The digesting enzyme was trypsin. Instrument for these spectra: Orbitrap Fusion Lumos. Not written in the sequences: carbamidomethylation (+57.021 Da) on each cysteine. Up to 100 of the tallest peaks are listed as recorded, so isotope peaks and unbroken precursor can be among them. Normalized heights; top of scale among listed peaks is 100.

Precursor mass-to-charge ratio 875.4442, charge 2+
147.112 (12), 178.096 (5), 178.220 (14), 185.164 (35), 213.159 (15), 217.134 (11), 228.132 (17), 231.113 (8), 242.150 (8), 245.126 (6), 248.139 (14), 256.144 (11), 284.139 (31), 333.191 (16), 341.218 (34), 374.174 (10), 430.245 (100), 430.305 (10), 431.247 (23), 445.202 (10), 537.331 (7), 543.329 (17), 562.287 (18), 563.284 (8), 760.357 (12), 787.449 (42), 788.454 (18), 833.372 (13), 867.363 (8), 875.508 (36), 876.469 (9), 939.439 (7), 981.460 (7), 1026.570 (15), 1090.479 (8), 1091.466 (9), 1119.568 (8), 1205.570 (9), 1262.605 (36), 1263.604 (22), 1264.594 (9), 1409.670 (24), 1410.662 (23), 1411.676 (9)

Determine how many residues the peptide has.
The peptide is 15 residues long.

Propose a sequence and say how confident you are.
IVQFGSTDDPFLPWK
Assignment confidence: high

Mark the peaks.
| m/z | ion |
|---|---|
| 147.11 | y1 |
| 333.19 | y2 |
| 430.25 | y3 |
| 543.33 | y4 |
| 787.45 | y6 |
| 1205.57 | y10 |
| 1262.61 | y11 |
| 1409.67 | y12 |
| 213.16 | b2 |
| 341.22 | b3 |
| 760.36 | y13-H2O 2+ |
| 185.16 | a2 |
| 217.13 | int(PF-CO) |
| 228.13 | int(VQ) |
| 245.13 | int(PF) |
| 256.14 | int(PW-CO) |
| 284.14 | int(PW) |
| 431.25 | y3 M+1 |
| 788.45 | y6 M+1 |
| 1263.60 | y11 M+1 |
| 1410.66 | y12 M+1 |
| 1411.68 | y12 M+2 |

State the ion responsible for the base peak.
The peak at m/z 430.245 belongs to y3, i.e. the last 3 residues (PWK), charge 1+.

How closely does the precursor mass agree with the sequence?
Theory gives m/z 875.4460; the error is then -2.0 ppm.

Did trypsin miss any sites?
Missed cleavages: none.

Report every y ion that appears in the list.
y1, y2, y3, y4, y6, y10, y11 and y12.